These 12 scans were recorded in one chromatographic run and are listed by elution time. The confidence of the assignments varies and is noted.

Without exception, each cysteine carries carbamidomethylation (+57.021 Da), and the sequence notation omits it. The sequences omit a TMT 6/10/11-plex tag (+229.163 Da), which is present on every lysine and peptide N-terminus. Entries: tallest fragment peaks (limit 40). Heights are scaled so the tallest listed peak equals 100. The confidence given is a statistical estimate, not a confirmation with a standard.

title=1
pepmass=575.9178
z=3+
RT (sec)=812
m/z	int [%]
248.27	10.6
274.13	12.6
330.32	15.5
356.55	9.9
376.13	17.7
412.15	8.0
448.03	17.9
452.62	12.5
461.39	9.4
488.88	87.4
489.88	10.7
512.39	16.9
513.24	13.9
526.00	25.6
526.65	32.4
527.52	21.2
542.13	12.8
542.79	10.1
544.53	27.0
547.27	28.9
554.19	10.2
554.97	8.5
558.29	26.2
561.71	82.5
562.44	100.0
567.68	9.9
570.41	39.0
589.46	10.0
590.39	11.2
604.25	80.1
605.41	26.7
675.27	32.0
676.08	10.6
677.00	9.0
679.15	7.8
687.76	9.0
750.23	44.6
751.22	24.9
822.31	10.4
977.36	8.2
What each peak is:
- 274.13: y4++
- 412.15: y7++
- 452.62: b6++
- 488.88: y9++
- 526.65: b7++
- 547.27: y4
- 561.71: b8++
- 590.39: b9++
- 604.25: y5
- 605.41: y5 iso1
- 675.27: y6
- 676.08: y6 iso1
- 679.15: b3
- 750.23: b4
- 751.22: b4 iso1
- 822.31: y7
Call: CECAPGFAGPDCR
Estimated confidence: 99%

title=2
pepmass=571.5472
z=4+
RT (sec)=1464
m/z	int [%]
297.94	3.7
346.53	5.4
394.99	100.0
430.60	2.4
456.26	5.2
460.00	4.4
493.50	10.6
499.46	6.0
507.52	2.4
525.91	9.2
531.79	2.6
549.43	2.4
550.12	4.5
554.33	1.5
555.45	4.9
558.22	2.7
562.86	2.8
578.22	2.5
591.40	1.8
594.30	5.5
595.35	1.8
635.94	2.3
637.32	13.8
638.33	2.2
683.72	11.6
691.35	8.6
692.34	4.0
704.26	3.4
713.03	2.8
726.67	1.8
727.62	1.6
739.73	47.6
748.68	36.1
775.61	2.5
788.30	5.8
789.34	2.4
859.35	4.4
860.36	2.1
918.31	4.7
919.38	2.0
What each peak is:
- 394.99: y7++
- 594.30: y5
- 595.35: y5 iso1
- 635.94: b10++
- 637.32: b3
- 638.33: b3 iso1
- 683.72: y14++
- 691.35: y6
- 692.34: y6 iso1
- 739.73: b13-H2O++
- 748.68: b13++
- 775.61: y16++
- 788.30: y7
- 789.34: y7 iso1
- 859.35: y8
- 860.36: y8 iso1
- 918.31: b6
- 919.38: b6 iso1
Call: DYEPPSPSPAPGAPPPPPQR
Estimated confidence: 99%

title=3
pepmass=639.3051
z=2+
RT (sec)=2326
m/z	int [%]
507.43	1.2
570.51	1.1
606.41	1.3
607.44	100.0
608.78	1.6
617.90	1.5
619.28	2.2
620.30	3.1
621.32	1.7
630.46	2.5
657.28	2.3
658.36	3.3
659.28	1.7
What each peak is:
- 630.46: precursor-H2O++
Call: GYMMM[Oxidation]FPR
Estimated confidence: 25%
Runners-up: GYMM[Oxidation]MFPR [20%]; GYM[Oxidation]MMFPR [15%]

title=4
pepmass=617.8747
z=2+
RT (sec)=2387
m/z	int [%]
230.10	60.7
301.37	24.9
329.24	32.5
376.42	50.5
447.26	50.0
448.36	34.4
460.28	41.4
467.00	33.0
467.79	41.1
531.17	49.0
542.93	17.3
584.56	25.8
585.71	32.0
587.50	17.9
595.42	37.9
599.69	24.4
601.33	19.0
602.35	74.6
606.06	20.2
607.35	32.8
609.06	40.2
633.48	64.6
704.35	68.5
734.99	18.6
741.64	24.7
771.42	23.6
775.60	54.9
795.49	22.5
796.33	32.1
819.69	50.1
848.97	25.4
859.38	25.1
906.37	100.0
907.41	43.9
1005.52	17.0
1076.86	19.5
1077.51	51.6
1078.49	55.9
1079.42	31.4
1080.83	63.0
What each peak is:
- 301.37: a1
- 329.24: b1
- 376.42: y1
- 447.26: y2
- 460.28: b2
- 531.17: b3
- 602.35: b4
- 609.06: precursor-H2O++
- 633.48: y3
- 704.35: y4
- 775.60: y5
- 859.38: b6
- 906.37: y6
- 907.41: y6 iso1
Call: VMAAWAK
Estimated confidence: 99%

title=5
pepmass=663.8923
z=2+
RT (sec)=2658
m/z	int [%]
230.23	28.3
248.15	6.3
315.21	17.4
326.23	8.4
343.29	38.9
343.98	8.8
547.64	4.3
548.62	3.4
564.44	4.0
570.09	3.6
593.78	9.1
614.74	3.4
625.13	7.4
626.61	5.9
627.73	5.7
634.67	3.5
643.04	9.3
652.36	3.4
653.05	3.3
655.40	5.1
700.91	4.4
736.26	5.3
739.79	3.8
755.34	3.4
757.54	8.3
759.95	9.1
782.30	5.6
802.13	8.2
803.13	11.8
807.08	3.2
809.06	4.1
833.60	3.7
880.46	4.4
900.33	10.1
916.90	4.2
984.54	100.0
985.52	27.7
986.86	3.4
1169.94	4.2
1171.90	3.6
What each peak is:
- 315.21: a1
- 326.23: y3-NH3
- 343.29: y3 or b1
- 626.61: b4
- 757.54: b5
- 984.54: y10
- 985.52: y10 iso1
Call: LPSVMAGVPAR
Estimated confidence: 90%

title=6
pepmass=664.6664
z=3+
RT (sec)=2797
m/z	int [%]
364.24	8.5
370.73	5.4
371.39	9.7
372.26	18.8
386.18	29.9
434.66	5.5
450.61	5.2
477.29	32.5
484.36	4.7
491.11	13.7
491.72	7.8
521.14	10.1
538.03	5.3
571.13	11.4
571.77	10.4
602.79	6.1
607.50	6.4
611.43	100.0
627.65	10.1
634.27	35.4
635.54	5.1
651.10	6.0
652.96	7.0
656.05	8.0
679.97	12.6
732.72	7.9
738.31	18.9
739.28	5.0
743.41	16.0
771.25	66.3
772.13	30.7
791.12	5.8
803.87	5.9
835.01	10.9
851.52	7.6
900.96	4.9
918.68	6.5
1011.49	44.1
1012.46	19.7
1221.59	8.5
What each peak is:
- 386.18: b4++
- 434.66: b5++
- 521.14: b2
- 571.13: b7++
- 611.43: y10++
- 627.65: b8++
- 634.27: b3
- 651.10: y5
- 679.97: y11++
- 738.31: y6
- 739.28: y6 iso1
- 743.41: a4
- 771.25: b4
- 851.52: y7
- 1011.49: y8
- 1012.46: y8 iso1
- 1221.59: y10
Call: CMLHPICLSNSFQR
Estimated confidence: 99%

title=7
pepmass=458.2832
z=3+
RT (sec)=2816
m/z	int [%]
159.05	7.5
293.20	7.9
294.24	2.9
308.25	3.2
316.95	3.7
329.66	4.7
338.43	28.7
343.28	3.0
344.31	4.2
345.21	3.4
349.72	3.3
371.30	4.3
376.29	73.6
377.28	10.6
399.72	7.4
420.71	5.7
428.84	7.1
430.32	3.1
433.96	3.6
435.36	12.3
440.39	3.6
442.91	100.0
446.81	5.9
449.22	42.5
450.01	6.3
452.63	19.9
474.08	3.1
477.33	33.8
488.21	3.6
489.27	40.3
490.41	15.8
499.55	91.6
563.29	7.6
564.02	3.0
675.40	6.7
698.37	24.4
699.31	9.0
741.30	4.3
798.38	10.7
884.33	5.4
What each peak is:
- 159.05: Imm-W
- 293.20: b4++
- 338.43: y3++
- 349.72: b5++
- 376.29: y1
- 377.28: y1 iso1
- 442.91: b6++
- 452.63: precursor-H2O+++
- 488.21: b3
- 489.27: y2
- 490.41: y2 iso1
- 499.55: b7++
- 675.40: y3
- 698.37: b5
- 699.31: b5 iso1
- 884.33: b6
Call: GNSPLWLK
Estimated confidence: 90%
Runners-up: PSNGIWIK [5%]

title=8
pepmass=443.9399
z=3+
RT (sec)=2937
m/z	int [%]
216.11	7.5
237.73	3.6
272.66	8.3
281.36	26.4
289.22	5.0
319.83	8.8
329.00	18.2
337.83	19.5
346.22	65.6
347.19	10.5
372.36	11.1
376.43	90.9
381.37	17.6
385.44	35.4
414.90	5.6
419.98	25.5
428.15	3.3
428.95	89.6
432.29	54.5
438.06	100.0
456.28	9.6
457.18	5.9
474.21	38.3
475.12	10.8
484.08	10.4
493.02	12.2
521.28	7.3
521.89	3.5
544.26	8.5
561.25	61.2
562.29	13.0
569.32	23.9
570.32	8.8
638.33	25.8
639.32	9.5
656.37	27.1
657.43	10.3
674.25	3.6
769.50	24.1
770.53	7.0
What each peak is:
- 237.73: y4++
- 281.36: y5++
- 289.22: y2
- 337.83: y6++
- 346.22: y3
- 376.43: b5-H2O++
- 381.37: y7++
- 385.44: b5++
- 419.98: b6-H2O++
- 428.95: b6++
- 456.28: b2
- 474.21: y4
- 475.12: y4 iso1
- 493.02: b7++
- 521.28: b8++
- 544.26: y5-NH3
- 561.25: y5
- 562.29: y5 iso1
- 569.32: b3 or b9-H2O++
- 638.33: b4-H2O
- 639.32: b4-H2O iso1
- 656.37: b4
- 657.43: b4 iso1
- 674.25: y6
- 769.50: b5
- 770.53: b5 iso1
Call: LLISLSQGNR
Estimated confidence: 99%

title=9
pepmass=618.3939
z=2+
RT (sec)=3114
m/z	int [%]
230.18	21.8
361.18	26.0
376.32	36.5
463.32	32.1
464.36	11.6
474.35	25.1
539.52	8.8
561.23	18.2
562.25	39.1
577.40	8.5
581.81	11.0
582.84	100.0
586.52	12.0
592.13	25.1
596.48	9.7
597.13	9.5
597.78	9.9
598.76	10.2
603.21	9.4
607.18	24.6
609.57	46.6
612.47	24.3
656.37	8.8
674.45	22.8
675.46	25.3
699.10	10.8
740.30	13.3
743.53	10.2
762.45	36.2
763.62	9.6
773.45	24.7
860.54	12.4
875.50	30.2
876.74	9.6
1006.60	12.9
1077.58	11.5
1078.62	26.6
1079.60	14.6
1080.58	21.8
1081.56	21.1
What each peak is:
- 361.18: b1
- 376.32: y1
- 463.32: y2
- 464.36: y2 iso1
- 474.35: b2
- 561.23: b3
- 562.25: y3
- 609.57: precursor-H2O++
- 656.37: b4-H2O
- 674.45: b4
- 675.46: y4
- 762.45: y5
- 763.62: y5 iso1
- 773.45: b5
- 860.54: b6
- 875.50: y6
Call: MLSLVSK
Estimated confidence: 99%

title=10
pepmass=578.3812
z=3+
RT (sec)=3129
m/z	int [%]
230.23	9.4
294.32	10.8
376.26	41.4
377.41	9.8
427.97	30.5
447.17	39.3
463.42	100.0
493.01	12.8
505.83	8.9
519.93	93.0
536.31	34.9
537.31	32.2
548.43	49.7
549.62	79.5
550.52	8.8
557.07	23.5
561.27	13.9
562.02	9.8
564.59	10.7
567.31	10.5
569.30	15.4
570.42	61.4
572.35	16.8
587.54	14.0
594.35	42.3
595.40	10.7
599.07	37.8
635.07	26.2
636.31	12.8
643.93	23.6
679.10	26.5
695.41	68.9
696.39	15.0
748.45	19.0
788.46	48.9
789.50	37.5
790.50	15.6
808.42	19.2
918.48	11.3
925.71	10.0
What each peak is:
- 294.32: b1++
- 376.26: y1
- 377.41: y1 iso1
- 427.97: b4++
- 447.17: y2
- 463.42: b5++
- 519.93: b6++
- 570.42: b7++
- 572.35: precursor-H2O+++
- 587.54: b1
- 594.35: y3
- 595.40: y3 iso1
- 635.07: b8-H2O++
- 643.93: b8++
- 695.41: y4
- 696.39: y4 iso1
- 808.42: y5
- 925.71: b5
Call: KPGLAITFAK
Estimated confidence: 99%

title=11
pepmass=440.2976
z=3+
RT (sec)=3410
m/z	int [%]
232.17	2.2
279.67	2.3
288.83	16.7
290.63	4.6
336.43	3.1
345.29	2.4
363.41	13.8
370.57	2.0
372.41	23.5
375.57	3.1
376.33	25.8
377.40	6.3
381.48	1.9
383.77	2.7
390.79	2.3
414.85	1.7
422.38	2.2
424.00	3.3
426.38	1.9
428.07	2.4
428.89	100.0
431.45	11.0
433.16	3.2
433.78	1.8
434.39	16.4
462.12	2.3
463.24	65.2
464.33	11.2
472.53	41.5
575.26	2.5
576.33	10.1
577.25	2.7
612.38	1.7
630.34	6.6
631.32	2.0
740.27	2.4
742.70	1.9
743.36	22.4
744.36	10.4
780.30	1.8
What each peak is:
- 232.17: y2++
- 288.83: y3++
- 345.29: y4++
- 363.41: b5-H2O++
- 372.41: b5++
- 376.33: y1
- 377.40: y1 iso1
- 428.89: b6++
- 434.39: precursor-H2O+++
- 463.24: y2
- 464.33: y2 iso1
- 472.53: b7++
- 576.33: y3
- 577.25: y3 iso1
- 630.34: b4
- 631.32: b4 iso1
- 743.36: b5
- 744.36: b5 iso1
Call: LVSTLISK
Estimated confidence: 90%

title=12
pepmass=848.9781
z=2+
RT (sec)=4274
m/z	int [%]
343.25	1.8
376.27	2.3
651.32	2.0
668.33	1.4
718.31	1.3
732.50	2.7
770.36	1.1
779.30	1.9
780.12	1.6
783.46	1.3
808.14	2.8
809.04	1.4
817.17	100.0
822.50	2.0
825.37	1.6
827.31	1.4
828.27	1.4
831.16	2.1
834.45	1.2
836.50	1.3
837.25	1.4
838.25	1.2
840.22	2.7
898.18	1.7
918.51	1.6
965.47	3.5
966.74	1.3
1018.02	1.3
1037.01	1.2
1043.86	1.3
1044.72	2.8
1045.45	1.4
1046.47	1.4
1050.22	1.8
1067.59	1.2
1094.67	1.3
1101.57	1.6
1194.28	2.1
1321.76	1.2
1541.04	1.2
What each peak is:
- 376.27: y1
- 651.32: y3
- 732.50: b4
- 840.22: precursor-H2O++
- 965.47: y5
Call: LM[Oxidation]LEWQFQK
Estimated confidence: 90%

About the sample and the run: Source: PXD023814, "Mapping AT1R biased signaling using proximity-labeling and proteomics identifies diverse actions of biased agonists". The sample was obtained from Homo sapiens. Doxycycline-induced AT1R-APEX cells, biotin-phenol/H2O2 labeling, TCA precipitation, streptavidin enrichment, LysC/trypsin on-bead digestion, SL-TMT labeling and pooling, Sep-Pak C18; Orbitrap Fusion / Fusion Lumos LC-MS/MS. The sample: material: cells (streptavidin-enriched proximity-labeled proteins); genotype: doxycycline-inducible AT1R-APEX overexpression; extract: biotin-streptavidin enrichment; method: TMT multiplexed labeling, Orbitrap. Peptides were produced with trypsin as the protease. Tandem mass spectra were obtained by CID. Fragment masses are of low resolution, good to about 0.5 m/z.